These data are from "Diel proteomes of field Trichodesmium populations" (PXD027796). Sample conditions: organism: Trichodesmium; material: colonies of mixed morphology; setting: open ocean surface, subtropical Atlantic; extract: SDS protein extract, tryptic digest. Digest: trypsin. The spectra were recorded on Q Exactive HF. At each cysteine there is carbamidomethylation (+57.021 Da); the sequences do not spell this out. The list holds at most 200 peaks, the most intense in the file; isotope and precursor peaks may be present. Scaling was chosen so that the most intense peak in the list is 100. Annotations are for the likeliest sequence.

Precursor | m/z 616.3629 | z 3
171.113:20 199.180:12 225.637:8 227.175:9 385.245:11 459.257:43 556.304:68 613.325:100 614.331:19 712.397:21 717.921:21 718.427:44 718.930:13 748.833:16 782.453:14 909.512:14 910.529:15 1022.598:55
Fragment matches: 171.113 is b2+ | 199.180 is int(LL-CO) | 227.175 is int(LL) | 459.257 is y5+ | 556.304 is y6+ | 613.325 is y7+ | 614.331 is y7+ 13C | 712.397 is y8+ | 717.921 is y15++ | 782.453 is y16++ | 909.512 is b9+ | 1022.598 is b10+
Possible peptides:
1. LGLEPSRGVLLVGPPGTGK (0.99)
Precursor mass error: -0.4 ppm
Matched intensity: 79%
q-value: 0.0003
Measured neutral mass: 1846.067 Da
Residues whose order the peaks leave open: L1-G2, P5-V9, P15-K19